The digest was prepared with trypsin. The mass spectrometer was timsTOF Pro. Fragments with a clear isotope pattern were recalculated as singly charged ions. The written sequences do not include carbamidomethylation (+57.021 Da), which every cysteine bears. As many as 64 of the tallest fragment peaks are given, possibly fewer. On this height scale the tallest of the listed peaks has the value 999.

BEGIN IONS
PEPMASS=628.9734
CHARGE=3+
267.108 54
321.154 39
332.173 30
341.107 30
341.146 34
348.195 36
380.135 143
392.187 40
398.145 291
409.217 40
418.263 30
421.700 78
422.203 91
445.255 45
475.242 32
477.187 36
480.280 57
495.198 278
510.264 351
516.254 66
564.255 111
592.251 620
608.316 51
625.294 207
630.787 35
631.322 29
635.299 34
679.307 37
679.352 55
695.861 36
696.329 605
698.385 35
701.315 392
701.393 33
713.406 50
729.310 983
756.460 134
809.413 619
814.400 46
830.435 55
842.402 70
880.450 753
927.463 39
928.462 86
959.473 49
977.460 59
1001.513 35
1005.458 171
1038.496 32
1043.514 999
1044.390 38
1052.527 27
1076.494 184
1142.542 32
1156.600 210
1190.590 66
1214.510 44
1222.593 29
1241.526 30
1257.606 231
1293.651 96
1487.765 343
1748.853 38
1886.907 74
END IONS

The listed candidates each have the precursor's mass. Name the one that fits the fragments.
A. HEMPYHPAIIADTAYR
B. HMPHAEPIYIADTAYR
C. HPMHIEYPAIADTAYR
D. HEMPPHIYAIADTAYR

Candidate D, HEMPPHIYAIADTAYR. Matched fragment ions of the b and y series: 11 for A, 6 for B, 9 for C and 20 for D.

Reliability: 99%
Identified fragments: 409.217: y3; 510.264: y4; 625.294: y5; 696.329: y6; 809.413: y7; 880.450: y8; 1043.514: y9; 1156.600: y10; 1293.651: y11; 695.861: y12++; 1487.765: y13; 267.108: b2; 398.145: b3; 495.198: b4; 592.251: b5; 729.310: b6; 842.402: b7; 421.700: b7++; 1005.458: b8; 1076.494: b9; 321.154: y2-NH3; 392.187: y3-NH3; 679.307: y6-NH3; 380.135: b3-H2O; 477.187: b4-H2O; 564.255: a5; 701.315: a6; 814.400: a7; 977.460: a8; 332.173: internal-PPH; 445.255: internal-PPHI; 608.316: internal-PPHIY; 679.352: internal-PPHIYA